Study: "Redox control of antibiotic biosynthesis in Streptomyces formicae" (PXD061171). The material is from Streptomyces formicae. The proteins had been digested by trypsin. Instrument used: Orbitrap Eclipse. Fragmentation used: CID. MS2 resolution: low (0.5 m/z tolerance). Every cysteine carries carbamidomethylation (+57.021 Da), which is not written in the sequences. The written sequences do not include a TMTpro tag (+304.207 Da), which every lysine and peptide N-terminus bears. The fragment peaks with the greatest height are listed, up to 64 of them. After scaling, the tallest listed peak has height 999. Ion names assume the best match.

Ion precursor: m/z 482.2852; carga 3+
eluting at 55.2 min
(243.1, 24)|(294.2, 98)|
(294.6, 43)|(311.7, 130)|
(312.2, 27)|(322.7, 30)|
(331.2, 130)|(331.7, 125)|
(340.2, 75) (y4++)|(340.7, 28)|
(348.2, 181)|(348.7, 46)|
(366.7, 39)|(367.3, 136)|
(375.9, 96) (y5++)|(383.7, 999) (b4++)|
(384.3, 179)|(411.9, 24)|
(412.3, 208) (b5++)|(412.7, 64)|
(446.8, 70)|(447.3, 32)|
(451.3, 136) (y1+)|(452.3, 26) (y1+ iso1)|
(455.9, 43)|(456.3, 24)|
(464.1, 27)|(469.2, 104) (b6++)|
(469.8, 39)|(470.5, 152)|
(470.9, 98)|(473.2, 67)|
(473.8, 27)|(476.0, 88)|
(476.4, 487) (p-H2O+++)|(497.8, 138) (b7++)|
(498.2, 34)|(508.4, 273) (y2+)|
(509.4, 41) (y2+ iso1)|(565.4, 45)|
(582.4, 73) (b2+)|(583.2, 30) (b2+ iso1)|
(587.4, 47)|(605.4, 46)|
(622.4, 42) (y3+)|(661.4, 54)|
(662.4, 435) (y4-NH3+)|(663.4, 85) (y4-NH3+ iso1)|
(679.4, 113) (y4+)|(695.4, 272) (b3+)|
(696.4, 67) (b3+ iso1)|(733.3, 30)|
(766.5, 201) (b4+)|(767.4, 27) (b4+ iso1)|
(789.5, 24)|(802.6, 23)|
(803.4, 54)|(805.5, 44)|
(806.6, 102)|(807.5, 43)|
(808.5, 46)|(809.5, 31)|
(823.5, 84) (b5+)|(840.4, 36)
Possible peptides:
* YNLAGNGK [very strong]
Modified residues: only the fixed ones
Formula: C52[13C]14H107N13[15N]4O18
Calculated mass: 1443.8331 Da
Precursor error: +0.5 ppm
Intensity explained: 60%
Bonds covered: 6 of 7
Residues whose order the peaks leave open: Y1-N2